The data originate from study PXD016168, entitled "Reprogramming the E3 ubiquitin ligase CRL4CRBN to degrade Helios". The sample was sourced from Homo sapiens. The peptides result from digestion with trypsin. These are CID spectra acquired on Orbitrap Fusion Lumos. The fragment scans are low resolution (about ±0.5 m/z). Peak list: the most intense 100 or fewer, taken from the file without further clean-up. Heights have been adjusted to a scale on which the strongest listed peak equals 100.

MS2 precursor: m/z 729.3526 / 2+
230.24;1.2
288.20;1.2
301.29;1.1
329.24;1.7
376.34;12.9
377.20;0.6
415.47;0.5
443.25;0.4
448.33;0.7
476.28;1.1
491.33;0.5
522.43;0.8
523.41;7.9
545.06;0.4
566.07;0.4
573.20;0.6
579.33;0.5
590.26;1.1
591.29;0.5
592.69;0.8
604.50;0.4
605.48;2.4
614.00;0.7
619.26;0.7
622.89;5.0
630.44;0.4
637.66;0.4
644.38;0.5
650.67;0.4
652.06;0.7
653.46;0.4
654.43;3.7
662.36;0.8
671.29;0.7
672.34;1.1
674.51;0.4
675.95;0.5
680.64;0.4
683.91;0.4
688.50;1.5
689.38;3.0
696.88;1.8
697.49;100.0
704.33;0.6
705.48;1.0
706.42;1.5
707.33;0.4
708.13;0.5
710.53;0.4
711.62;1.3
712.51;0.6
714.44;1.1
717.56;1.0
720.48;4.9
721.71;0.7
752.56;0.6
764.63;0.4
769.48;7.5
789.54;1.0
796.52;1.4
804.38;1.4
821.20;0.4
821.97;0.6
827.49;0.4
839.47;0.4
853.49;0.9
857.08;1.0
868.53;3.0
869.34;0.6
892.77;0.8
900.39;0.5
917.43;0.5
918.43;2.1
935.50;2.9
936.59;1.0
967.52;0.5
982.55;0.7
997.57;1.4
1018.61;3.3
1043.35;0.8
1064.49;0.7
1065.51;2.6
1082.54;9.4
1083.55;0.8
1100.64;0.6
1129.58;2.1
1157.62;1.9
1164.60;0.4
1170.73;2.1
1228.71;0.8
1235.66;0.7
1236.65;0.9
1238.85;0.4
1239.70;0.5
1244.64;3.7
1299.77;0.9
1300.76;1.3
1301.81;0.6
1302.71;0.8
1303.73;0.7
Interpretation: NVSC[Carbamidomethyl]EVDMFK[TMT6plex]
ID confidence: 99%
Mass error: +0.9 ppm
Backbone bonds with an ion: 6 of 9
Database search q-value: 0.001
Source protein: Polyribonucleotide nucleotidyltransferase 1, mitochondrial (PNPT1, Q8TCS8)
Protein positions: 369-378
Taxon: Homo sapiens
Measured neutral mass: 1456.691 Da
Stretches of unproven order: N1-V2, S3-E5
Explained peaks:
376.34,y1
377.20,y1 13C
523.41,y2
622.89,y8^2
654.43,y3
689.38,b6
720.48,prec-H2O^2
769.48,y4
868.53,y5
869.34,y5 13C
918.43,b8-NH3
935.50,b8
936.59,b8 13C
1065.51,b9-NH3
1082.54,b9
1083.55,b9 13C
1244.64,y8